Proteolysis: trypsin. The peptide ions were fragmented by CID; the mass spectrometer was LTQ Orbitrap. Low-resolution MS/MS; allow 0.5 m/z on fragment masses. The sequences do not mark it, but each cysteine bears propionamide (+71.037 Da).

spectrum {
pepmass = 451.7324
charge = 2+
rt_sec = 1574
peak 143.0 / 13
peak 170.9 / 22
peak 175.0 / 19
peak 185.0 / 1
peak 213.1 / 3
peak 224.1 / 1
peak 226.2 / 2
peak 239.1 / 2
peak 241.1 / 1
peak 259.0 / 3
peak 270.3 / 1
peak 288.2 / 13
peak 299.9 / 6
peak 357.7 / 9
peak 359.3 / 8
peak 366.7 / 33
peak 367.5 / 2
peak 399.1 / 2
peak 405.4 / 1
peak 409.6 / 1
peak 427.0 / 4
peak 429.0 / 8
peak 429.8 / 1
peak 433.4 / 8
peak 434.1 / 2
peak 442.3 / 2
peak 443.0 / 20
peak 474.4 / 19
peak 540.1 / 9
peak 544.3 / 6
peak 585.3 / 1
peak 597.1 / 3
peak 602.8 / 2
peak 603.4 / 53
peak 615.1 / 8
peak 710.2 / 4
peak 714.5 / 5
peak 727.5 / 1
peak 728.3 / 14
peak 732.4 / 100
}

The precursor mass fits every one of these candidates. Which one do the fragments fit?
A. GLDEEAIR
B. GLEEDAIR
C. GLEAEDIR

The answer is GLEEDAIR, option B. The matched b and y ions number 9 for A, 13 for B and 9 for C.

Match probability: 99%
Annotated peaks:
- a2, 143.0
- b2, 170.9
- y1, 175.0
- y2, 288.2
- y6-H2O++, 357.7
- y3, 359.3
- y6++, 366.7
- b4, 429.0
- b4 isotope, 429.8
- precursor-H2O++, 443.0
- y4, 474.4
- b5, 544.3
- b6-H2O, 597.1
- y5, 603.4
- b6, 615.1
- b7-H2O, 710.2
- y6-H2O, 714.5
- b7, 728.3
- y6, 732.4